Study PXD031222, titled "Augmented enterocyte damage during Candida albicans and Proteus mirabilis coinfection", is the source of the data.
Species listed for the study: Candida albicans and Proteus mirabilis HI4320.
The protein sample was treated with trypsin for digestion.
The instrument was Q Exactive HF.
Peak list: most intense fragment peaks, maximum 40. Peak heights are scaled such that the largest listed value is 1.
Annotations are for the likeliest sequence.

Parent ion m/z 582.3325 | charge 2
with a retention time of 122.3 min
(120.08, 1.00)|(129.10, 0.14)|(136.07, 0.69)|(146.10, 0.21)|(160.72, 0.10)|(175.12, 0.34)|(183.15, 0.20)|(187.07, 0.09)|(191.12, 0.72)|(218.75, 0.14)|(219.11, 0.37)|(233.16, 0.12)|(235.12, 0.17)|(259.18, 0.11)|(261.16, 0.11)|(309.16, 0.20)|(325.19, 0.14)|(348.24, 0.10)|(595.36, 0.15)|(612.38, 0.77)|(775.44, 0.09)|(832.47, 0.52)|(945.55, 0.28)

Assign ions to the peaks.
  175.12 y1+ +R
  612.38 y6+
  775.44 y7+ +Y
  832.47 y8+ +G
  945.55 y9+ +L
  219.11 b2+ +AF
  595.36 y6-NH3+
  191.12 a2+
  233.16 internal FL-CO
  261.16 internal FL
  325.19 internal PIGG
  120.08 imm. F
  136.07 imm. Y

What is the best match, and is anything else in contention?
{"AFLGYPIGGIR": "99%"}

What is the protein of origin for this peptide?
Formate-dependent phosphoribosylglycinamide formyltransferase (purT, B4F1Q4, Proteus mirabilis), residues 306 to 316.